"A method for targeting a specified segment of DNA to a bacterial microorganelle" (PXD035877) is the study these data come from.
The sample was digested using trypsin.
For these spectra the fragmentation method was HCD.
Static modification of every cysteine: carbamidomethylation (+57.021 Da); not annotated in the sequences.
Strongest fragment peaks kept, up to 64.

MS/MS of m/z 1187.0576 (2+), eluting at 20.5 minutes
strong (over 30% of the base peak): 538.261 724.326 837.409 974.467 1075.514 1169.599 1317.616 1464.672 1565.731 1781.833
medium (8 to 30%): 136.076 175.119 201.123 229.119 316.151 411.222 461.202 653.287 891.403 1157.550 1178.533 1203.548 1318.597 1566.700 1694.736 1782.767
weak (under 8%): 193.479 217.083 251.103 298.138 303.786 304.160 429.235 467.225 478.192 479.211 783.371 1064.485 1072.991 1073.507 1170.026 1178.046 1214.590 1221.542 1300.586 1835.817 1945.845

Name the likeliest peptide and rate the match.
1. LDLSYSETFNQTHLADAYER [98%]

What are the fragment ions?
* 175.12 = y1
* 304.16 = y2
* 467.23 = y3
* 538.26 = y4
* 653.29 = y5
* 724.33 = y6
* 837.41 = y7
* 974.47 = y8
* 1075.51 = y9
* 1317.62 = y11
* 1464.67 = y12
* 1565.73 = y13
* 783.37 = y13 2+
* 891.40 = y15 2+
* 1072.99 = y18 2+
* 229.12 = b2
* 429.24 = b4
* 1300.59 = y11-NH3
* 1064.49 = y18-NH3 2+
* 411.22 = b4-H2O
* 201.12 = a2
* 1178.05 = p-H2O 2+
* 1178.53 = p-NH3 2+
* 217.08 = SE internal
* 251.10 = SY internal
* 298.14 = DLS-H2O internal
* 316.15 = DLS internal
* 479.21 = DLSY internal
* 136.08 = imm Y

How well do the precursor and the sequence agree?
+3.6 ppm, based on a calculated m/z of 1187.0533.